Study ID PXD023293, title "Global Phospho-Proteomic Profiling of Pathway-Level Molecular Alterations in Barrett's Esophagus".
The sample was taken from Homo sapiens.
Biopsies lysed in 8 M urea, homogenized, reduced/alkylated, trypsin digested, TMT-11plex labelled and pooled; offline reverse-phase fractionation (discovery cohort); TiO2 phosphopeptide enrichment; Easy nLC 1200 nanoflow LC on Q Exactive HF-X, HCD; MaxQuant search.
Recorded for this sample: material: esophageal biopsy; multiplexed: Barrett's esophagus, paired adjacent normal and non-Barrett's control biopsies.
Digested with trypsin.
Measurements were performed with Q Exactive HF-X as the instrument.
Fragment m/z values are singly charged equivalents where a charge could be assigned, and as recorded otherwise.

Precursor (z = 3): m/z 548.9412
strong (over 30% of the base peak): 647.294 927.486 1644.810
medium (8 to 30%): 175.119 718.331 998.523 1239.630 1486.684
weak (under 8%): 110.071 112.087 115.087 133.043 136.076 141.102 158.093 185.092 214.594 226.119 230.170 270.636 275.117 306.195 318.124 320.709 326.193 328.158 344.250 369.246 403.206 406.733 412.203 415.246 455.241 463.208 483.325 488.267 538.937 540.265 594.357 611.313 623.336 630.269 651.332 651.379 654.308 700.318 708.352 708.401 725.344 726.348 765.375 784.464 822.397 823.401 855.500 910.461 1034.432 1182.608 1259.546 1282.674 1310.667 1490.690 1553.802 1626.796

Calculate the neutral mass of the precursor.
The expression (m/z − 1.00728) × 3 evaluates to 1643.802 Da.

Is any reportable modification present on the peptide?
Yes; a TMT 6/10/11-plex tag on the N-terminus and carbamidomethylation on C13.

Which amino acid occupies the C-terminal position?
R = arginine.

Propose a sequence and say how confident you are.
[+229.1629]-RPQGGSDAPSGAC[+57.0215]R - 0.99

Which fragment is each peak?
112.09 -> R-NH3 immonium, 133.04 -> C(cam) immonium, 158.09 -> y1-NH3, 175.12 -> y1, 185.09 -> int(PS), 226.12 -> int(PQ), 230.17 -> cleaved tag, 306.20 -> b3^2+, 318.12 -> y2-NH3, 326.19 -> b4-NH3^2+, 406.73 -> b6^2+, 455.24 -> b7-H2O^2+, 463.21 -> y4, 483.33 -> b2, 594.36 -> b3-NH3, 611.31 -> b11-H2O^2+, 647.29 -> y6, 651.38 -> b4-NH3, 700.32 -> y7-H2O, 708.40 -> b5-NH3, 718.33 -> y7, 910.46 -> b7-NH3, 927.49 -> b7, 998.52 -> b8, 1034.43 -> y11, 1182.61 -> b10, 1239.63 -> b11, 1259.55 -> y13, 1282.67 -> a12, 1310.67 -> b12, 1644.81 -> p

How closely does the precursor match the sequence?
The calculated m/z is 548.9406, so the error is +1.0 ppm.

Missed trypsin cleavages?
No site was missed.